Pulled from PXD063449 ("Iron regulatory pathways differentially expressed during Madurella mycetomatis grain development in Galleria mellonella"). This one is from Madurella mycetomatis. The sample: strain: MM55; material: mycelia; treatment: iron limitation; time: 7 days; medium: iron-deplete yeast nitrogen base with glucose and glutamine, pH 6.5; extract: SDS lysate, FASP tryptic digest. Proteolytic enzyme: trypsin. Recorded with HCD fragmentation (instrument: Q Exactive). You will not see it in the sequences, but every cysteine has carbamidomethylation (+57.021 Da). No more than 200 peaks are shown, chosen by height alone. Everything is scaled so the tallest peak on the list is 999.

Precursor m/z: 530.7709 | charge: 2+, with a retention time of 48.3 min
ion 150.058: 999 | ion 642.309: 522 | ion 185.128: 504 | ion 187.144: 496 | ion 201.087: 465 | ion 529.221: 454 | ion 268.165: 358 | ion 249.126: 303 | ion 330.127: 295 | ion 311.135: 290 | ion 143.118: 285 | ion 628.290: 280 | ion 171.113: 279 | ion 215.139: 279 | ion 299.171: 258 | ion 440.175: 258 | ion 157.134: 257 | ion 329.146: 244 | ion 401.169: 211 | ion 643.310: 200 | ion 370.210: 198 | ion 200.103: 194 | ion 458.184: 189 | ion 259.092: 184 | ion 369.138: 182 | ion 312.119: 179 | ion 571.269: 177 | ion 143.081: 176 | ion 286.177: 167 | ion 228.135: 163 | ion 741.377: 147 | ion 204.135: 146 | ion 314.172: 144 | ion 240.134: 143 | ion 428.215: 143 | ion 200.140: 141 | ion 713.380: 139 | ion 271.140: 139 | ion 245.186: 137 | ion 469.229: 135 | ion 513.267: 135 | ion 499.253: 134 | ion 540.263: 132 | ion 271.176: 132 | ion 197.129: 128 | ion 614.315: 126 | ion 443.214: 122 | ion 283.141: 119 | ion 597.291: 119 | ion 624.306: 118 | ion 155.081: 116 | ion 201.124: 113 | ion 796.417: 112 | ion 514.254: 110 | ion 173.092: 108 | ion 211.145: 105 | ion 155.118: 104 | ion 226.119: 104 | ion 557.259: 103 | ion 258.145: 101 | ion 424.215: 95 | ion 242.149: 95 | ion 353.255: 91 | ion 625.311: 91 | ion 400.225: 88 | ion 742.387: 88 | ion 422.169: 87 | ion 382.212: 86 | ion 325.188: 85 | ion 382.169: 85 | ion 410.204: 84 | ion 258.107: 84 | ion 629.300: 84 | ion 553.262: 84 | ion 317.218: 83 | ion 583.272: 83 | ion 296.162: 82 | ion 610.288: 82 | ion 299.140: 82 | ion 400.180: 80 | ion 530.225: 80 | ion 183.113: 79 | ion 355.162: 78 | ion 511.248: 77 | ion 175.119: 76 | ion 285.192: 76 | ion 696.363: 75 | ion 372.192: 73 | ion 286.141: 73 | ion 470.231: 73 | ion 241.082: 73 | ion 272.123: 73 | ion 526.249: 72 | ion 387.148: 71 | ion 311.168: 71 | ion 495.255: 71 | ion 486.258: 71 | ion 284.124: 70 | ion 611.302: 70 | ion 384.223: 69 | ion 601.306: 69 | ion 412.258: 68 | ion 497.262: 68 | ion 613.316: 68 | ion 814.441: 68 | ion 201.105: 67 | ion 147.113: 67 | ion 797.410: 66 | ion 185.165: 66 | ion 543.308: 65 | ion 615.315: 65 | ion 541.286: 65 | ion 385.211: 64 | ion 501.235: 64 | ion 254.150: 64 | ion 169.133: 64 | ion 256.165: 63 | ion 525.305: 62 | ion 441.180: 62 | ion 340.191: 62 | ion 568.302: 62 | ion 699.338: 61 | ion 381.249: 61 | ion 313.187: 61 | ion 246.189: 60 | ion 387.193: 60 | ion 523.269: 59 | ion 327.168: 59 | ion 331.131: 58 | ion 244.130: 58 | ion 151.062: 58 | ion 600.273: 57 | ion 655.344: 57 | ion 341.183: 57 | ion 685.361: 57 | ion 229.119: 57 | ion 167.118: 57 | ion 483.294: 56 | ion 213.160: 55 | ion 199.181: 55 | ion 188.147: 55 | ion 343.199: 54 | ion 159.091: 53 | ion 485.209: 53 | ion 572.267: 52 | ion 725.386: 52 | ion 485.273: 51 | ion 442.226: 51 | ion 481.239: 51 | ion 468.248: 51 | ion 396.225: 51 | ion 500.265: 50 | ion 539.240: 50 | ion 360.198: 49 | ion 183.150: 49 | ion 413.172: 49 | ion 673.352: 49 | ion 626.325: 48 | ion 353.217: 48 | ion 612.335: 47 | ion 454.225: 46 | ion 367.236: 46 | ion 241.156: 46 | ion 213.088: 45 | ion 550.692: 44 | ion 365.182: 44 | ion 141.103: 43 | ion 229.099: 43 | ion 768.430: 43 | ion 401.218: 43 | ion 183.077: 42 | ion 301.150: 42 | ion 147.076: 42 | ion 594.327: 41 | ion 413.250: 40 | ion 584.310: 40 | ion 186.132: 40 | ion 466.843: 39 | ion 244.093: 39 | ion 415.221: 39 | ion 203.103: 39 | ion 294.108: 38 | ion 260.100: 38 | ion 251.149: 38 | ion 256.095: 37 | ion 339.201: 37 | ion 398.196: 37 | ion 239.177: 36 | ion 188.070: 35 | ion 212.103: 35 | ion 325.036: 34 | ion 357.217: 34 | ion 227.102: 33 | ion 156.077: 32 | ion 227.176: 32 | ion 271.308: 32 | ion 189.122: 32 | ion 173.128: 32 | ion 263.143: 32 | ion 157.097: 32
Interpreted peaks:
mz,ion
150.058,y1
642.309,b7
185.128,b2
249.126,y2
330.127,internal AEE
299.171,internal AGAV
157.134,a2
329.146,internal EAGA
401.169,internal AEEA
643.310,b7 M+1
200.103,internal AGA
312.119,internal AEE-18
571.269,b6
286.177,a3
228.135,internal GAV
741.377,b8
314.172,b3
713.380,a8
614.315,a7
443.214,b4
624.306,b7-18
514.254,b5
242.149,internal AVA
625.311,b7-18 M+1
742.387,b8 M+1
258.107,internal EAG
553.262,b6-18
296.162,b3-18
387.148,internal EEAG
486.258,a5
201.105,internal AGA M+1
615.315,a7 M+1
331.131,internal AEE M+1
151.062,y1 M+1
167.118,b2-18
572.267,b6 M+1
186.132,b2 M+1
415.221,a4
Candidate: IAEEAGAVAVM
Chance of being right: 99%
Other candidates: n/a
Mods: none | Molecular formula: C45H77N11O16S | Precursor mass error: +0.2 ppm | Matched intensity: 32% | Bond coverage: 9 of 10 | Protein match: pyridoxal 5'-phosphate synthase (glutamine hydrolyzing) (MMYC01_203934, A0A175WCW2) | Precursor neutral mass: 1059.527 Da